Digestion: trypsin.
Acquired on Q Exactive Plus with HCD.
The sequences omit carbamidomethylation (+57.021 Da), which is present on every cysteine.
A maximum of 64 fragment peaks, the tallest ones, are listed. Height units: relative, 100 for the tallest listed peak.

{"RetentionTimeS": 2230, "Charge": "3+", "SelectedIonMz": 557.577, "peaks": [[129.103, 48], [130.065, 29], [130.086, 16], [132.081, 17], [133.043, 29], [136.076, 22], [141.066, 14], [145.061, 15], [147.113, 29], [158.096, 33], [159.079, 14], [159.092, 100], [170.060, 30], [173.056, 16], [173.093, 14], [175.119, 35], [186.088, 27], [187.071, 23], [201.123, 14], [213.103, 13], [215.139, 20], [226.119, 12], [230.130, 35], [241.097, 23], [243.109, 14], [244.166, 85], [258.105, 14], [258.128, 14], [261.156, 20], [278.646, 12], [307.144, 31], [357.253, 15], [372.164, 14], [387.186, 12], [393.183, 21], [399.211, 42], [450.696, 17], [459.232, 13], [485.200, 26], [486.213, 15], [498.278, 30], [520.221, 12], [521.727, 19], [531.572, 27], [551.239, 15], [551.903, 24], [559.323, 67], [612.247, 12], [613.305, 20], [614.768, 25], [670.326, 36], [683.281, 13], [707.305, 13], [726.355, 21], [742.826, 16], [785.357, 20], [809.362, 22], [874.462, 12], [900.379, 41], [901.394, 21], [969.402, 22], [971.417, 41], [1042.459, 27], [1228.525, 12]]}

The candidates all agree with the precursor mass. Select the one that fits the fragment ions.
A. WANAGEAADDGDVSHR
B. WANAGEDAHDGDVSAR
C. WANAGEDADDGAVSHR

Option A. For the b and y ions, the match counts are 19 for A, 9 for B and 11 for C.

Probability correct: 99%
Peaks accounted for: immonium W at 159.092; y(3) at 399.211; y(8) at 900.379; y(9) at 971.417; y(6) at 670.326; a(2) at 230.130; y(1) at 175.119; y(4) at 498.278; int(AN) at 186.088; y(10) at 1042.459; y(12)++ at 614.768; precursor-NH3+++ at 551.903; int(GE) at 187.071; y(7)++ at 393.183; y(5) at 613.305; y(7) at 785.357; y(10)++ at 521.727; y(8)++ at 450.696; int(DG) at 173.056; y(15)++ at 742.826; y(9)++ at 486.213; int(DG-CO) at 145.061; int(NAG) at 243.109; b(2) at 258.128; int(GE-CO) at 159.079; b(3) at 372.164; b(7)-NH3 at 683.281; y(14)++ at 707.305; b(6)-NH3 at 612.247; y(12) at 1228.525